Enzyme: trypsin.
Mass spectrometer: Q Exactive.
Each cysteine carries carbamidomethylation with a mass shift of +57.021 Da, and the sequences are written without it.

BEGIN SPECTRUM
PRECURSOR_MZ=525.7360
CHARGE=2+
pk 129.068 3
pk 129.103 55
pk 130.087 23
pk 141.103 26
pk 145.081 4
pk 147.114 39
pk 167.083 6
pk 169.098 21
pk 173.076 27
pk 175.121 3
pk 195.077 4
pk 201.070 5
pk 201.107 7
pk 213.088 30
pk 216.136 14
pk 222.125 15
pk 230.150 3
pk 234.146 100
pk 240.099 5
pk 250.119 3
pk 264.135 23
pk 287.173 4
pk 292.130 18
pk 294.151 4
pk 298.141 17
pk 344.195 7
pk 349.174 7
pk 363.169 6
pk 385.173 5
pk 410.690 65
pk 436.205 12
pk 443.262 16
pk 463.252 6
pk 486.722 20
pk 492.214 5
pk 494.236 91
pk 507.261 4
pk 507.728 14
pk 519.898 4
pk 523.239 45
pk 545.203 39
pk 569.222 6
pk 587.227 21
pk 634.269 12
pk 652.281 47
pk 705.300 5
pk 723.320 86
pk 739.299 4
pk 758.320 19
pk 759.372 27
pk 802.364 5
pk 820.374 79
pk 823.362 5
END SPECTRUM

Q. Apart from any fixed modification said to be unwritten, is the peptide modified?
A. Yes. To report: acetylation on the N-terminus.

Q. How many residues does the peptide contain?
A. 10 amino acid residues.

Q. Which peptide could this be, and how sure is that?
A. (+42.01)-STPAESSDSK
ID confidence: 99%

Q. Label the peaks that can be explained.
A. y_1-H2O 129.103, y_1-NH3 130.087, PA-CO internal 141.103, y_1 147.114, PA internal 169.098, b_2-H2O 213.088, y_2-H2O 216.136, y_2 234.146, PAE internal 298.141, y_3 349.174, PAES internal 385.173, y_8 2+ 410.690, y_4 436.205, y_5 523.239, y_6-H2O 634.269, y_6 652.281, y_7 723.320, y_8-H2O 802.364, y_8 820.374

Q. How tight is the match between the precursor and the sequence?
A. We calculate m/z 525.7329, so the error is +5.8 ppm.

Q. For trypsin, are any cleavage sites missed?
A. No, none.

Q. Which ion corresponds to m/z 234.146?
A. The identity of the m/z 234.146 peak is y_2: the last 2 residues (SK), charge 1+.